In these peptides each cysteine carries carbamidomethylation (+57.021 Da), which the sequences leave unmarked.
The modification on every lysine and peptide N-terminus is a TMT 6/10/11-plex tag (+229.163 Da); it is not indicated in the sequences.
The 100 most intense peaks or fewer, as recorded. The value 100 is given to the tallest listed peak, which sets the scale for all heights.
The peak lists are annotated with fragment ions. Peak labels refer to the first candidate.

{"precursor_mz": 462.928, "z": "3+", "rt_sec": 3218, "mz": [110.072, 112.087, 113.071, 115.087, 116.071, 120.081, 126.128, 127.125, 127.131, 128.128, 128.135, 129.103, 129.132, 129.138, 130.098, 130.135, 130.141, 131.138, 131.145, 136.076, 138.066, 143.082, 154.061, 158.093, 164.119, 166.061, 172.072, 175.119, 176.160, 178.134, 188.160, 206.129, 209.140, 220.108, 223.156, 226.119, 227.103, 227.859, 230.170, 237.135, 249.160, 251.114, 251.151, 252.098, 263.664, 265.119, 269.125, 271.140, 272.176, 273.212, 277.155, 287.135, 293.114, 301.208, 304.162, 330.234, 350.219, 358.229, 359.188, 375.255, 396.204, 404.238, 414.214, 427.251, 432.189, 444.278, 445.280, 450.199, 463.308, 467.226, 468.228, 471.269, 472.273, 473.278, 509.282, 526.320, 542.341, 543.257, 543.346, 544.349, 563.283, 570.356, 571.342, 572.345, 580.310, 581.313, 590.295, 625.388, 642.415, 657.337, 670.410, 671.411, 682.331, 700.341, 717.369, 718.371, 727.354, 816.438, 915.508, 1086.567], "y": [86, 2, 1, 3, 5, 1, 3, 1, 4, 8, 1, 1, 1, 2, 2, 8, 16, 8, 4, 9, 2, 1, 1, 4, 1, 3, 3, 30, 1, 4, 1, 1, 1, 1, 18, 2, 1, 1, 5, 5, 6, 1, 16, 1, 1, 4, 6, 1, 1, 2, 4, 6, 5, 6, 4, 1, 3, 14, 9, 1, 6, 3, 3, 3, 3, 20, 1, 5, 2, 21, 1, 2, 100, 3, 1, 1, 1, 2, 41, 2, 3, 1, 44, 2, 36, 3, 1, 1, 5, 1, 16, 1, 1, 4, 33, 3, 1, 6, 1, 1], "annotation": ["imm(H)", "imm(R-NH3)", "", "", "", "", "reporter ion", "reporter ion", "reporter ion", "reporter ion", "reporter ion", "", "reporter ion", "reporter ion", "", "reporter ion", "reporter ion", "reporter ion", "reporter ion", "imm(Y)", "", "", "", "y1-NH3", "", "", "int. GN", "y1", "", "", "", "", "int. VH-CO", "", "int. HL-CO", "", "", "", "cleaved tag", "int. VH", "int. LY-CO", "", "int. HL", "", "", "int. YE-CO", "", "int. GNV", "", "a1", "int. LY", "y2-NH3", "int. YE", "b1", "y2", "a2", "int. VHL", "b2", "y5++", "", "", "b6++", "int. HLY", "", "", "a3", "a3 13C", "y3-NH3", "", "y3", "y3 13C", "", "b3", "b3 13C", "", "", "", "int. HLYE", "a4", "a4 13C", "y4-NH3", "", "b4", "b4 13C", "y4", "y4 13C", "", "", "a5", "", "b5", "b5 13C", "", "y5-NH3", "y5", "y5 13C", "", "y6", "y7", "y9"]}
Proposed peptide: AGNVVHLYER
Estimated confidence: 0.99
Other contenders: none found
Modifications: only the fixed ones | Chemical formula: C59[13C]4H100N17[15N]O17 | Cleavages seen: 9 of 9 | Precursor neutral mass: 1385.762 Da | Stretches of unproven order: none

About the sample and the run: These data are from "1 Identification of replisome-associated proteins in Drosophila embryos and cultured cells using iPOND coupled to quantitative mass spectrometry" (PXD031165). Derived from Drosophila melanogaster. Conditions of this sample: extract: iPOND streptavidin pull-down of EdU-labelled nascent chromatin; multiplexed conditions: EdU pulse and thymidine chase replicates. Proteolysis: trypsin. The method of fragmentation was HCD.